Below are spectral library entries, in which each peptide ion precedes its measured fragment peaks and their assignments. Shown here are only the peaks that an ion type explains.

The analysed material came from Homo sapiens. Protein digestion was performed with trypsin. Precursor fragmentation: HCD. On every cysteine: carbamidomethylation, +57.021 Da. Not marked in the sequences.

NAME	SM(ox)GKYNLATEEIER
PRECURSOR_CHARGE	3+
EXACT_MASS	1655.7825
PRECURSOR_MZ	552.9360
peak_mz, Height, Ion
776.381, 999, y6
546.292, 422, y4
675.332, 420, y5
417.248, 243, y3
847.423, 166, y7
175.119, 163, y1
304.164, 159, y2
810.384, 147, b7
235.076, 122, b2
881.423, 100, b8
829.407, 73, y7-H2O
136.076, 67, immonium Y
697.305, 58, b6
231.098, 47, int TE
186.125, 41, int GK
203.103, 30, int TE-CO
171.078, 26, b2-CH4SO
Estimated confidence: 99%

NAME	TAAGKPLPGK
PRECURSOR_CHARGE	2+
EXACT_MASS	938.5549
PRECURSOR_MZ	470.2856
peak_mz, Height, Ion
145.097, 999, a2
129.102, 819, y1-H2O
173.092, 707, b2
301.187, 663, y3
767.478, 516, y8
511.325, 351, y5
186.124, 294, y2-H2O
147.113, 239, y1
384.243, 237, y8++
696.442, 212, y7
130.087, 163, y1-NH3
419.761, 136, y9++
204.134, 130, y2
639.382, 95, b7
244.130, 73, b3
155.082, 63, b2-H2O
257.162, 62, int AGK
Estimated confidence: 99%

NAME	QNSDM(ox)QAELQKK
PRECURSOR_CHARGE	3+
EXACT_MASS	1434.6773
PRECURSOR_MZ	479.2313
peak_mz, Height, Ion
129.102, 999, y1-H2O
716.425, 706, y6
645.394, 602, y5
147.113, 506, y1
516.356, 465, y4
473.227, 464, precursor-H2O+++
427.156, 426, b4-H2O
414.236, 383, y7-NH3++
597.291, 377, y10++
226.082, 359, b2-NH3
275.207, 310, y2
496.265, 308, y8++
130.086, 280, y1-NH3
464.264, 261, y8-CH4SO++
574.190, 214, b5-H2O
565.296, 204, y10-CH4SO++
702.248, 195, b6-H2O
358.718, 192, y6++
Estimated confidence: 99%